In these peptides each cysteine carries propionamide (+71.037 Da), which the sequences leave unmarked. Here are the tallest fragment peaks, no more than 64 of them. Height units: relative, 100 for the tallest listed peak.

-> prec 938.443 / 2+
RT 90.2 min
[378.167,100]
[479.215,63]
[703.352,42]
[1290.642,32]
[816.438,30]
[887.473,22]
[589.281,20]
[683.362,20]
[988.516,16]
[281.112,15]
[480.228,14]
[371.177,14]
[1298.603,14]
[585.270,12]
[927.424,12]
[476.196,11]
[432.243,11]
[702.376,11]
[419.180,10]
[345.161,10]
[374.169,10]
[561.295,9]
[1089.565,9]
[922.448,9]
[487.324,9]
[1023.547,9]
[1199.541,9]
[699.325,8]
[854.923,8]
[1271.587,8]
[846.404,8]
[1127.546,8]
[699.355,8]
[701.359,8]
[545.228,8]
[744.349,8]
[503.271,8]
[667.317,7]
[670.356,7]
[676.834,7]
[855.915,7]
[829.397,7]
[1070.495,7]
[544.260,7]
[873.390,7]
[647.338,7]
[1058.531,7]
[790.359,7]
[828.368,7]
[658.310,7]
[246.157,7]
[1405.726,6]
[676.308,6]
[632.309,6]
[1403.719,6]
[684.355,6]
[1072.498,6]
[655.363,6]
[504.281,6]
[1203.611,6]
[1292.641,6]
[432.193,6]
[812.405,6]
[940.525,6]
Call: ELEPTLEEEEVVTPDF (very strong)
PTMs: none
Theoretical neutral mass: 1874.8673 Da
Peptide ends: one end was not made by the enzyme
Peaks accounted for:
| m/z | ion |
|---|---|
| 281.112 | y2 |
| 378.167 | y3 |
| 479.215 | y4 |
| 683.362 | b6 |
| 812.405 | b7 |
| 1070.495 | b9 |
| 1199.541 | b10 |
| 1298.603 | b11 |
| 655.363 | a6 |
| 699.325 | internal-PTLEEE |

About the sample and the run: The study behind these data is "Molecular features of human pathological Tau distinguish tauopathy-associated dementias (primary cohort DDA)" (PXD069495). Sample organism: Homo sapiens. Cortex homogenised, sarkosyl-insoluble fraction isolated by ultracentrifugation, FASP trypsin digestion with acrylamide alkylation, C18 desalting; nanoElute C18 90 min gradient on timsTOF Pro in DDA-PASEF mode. Digestion of the proteins employed trypsin. MS instrument: timsTOF Pro.